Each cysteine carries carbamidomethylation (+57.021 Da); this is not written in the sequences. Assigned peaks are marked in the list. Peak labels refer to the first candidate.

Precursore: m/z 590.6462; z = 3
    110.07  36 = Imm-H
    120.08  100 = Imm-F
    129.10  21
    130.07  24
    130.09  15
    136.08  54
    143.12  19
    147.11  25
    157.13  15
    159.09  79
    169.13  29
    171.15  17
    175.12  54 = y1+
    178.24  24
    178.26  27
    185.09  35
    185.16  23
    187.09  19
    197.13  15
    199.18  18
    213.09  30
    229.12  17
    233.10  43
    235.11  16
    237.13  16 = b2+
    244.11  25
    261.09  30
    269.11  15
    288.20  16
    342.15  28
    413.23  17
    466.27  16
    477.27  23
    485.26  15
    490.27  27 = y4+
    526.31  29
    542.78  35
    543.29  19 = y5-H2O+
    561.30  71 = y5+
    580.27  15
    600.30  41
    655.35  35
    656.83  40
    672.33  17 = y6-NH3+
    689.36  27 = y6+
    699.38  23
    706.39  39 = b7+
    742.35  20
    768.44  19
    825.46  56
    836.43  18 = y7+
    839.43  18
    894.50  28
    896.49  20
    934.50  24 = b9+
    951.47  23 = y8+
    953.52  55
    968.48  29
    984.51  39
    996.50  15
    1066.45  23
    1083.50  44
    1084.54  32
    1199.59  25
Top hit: VHLALDGIDFQASLDR, 99%
PTMs: none; Monoisotopic mass: 1768.9108 Da; Precursor mass error: +3.4 ppm; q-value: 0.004; Neutral mass: 1768.917 Da; Specificity: one end was not made by the enzyme; Residues the ladder does not order: V1-H2, L3-G7, S13-D15

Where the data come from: Sampled organism(s): Moorella thermoacetica ATCC 39073. Conditions of this sample: strain: ATCC 39073. The sample was digested using trypsin. The measurements used Orbitrap Fusion Lumos as the mass spectrometer and HCD for fragmentation.